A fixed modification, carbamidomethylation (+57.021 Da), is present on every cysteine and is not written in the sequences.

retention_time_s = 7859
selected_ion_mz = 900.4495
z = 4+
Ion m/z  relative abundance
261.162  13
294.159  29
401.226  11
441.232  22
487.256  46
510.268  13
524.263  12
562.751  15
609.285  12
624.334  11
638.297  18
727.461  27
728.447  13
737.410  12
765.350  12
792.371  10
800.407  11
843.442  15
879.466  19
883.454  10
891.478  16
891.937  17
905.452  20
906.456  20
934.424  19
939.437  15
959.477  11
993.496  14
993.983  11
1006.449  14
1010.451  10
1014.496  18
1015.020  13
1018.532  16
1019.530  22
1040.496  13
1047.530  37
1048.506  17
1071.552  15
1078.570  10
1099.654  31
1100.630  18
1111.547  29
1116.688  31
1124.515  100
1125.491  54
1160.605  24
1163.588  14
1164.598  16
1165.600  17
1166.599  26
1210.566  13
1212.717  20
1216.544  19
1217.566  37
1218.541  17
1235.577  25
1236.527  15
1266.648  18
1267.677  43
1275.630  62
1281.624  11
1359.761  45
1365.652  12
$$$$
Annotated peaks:
487.256 → y(4)
765.350 → y(6)
1124.515 → y(9)
562.751 → y(9)++
1365.652 → y(11)
934.424 → b(8)
1047.530 → b(9)
524.263 → b(9)++
1160.605 → b(10)
1275.630 → b(11)
993.496 → b(19)-H2O++
993.983 → b(19)-NH3++
1165.600 → b(22)-NH3++
Call: YCVRPNSGIIDPGSTVTVSVMLQPFDYDPNEK
P(correct): 90%
Chemical formula: C158H244N40O52S2
Calculated monoisotopic mass: 3597.7120 Da
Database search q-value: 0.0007
Protein match: Vesicle-associated membrane protein-associated protein A (VAPA, Q9P0L0)
Location: 59-90
Species: Homo sapiens
Order not shown by the fragments: Y1-G8, P12-M21, L22-Q23, P24-D26, Y27-D28, P29-K32

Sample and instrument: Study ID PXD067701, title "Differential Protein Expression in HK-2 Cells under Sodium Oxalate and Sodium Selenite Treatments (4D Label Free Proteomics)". Species: Homo sapiens. Recorded for this sample: strain: HK-2; material: cells. The protease used was trypsin. Mass spectrometer Q Exactive, fragmentation HCD.